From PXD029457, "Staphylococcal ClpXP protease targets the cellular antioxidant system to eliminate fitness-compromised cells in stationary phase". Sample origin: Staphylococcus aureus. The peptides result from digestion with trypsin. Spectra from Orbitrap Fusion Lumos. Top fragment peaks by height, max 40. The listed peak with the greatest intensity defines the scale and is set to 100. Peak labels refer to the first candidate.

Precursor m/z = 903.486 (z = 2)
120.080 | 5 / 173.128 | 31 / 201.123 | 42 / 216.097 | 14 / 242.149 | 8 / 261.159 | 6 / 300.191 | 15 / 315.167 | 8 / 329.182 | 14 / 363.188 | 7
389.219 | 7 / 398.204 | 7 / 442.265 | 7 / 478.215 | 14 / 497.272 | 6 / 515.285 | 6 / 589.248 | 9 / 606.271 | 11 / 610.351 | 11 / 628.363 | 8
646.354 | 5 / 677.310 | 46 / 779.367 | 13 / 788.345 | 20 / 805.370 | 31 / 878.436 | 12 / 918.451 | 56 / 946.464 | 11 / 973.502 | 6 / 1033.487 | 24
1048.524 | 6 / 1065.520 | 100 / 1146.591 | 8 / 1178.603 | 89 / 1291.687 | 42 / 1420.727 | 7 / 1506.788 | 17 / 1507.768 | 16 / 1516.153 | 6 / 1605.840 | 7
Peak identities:
363.188  y3 +SEK
478.215  y4 +D
606.271  y5 +Q
677.310  y6 +A
805.370  y7 +Q
918.451  y8 +L
1065.520  y9 +F
1178.603  y10 +L
1291.687  y11 +L
646.354  y11++
1506.788  y13 +SQ
1605.840  y14 +V
201.123  b2 +SI
300.191  b3 +V
515.285  b5 +SQ
628.363  b6 +L
589.248  y5-NH3
788.345  y7-NH3
497.272  b5-H2O
610.351  b6-H2O
173.128  a2
216.097  int(SQ)
242.149  int(QL)
261.159  int(LF)
315.167  int(VSQ)
329.182  int(SQL)
389.219  int(FLQ)
442.265  int(SQLL)
120.080  Imm-F
First choice: SIVSQLLFLQAQDSEK, firm, 99%
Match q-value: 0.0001
From protein: ATP-dependent Clp protease proteolytic subunit (clpP, P63785)
Protein positions: 43-58
Protein's organism: Staphylococcus aureus
Peptide ends: one end was not made by the enzyme
Order taken from the database: S1-I2, S4-Q5, S14-K16